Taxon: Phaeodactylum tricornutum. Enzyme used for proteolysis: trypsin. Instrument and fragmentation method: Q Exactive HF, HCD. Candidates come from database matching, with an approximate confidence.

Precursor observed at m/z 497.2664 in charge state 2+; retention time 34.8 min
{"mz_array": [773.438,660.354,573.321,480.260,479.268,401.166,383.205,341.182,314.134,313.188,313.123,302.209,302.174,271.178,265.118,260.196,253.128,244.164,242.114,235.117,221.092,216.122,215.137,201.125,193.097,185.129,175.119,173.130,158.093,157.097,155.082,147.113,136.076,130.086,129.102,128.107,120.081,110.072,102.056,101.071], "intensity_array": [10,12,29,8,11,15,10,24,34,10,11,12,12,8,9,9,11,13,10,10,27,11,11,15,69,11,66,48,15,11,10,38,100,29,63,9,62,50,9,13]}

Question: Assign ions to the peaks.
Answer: y(1) = 147.113, y(2) = 260.196, y(5) = 573.321, y(6) = 660.354, y(7) = 773.438, b(2) = 221.092, y(1)-H2O = 129.102, y(1)-NH3 = 130.086, a(2) = 193.097, int. PTD = 314.134, int. SPTD = 401.166, Imm-Y = 136.076

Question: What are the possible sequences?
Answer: GYISPTDLK (firm)

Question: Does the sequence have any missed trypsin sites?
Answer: Zero.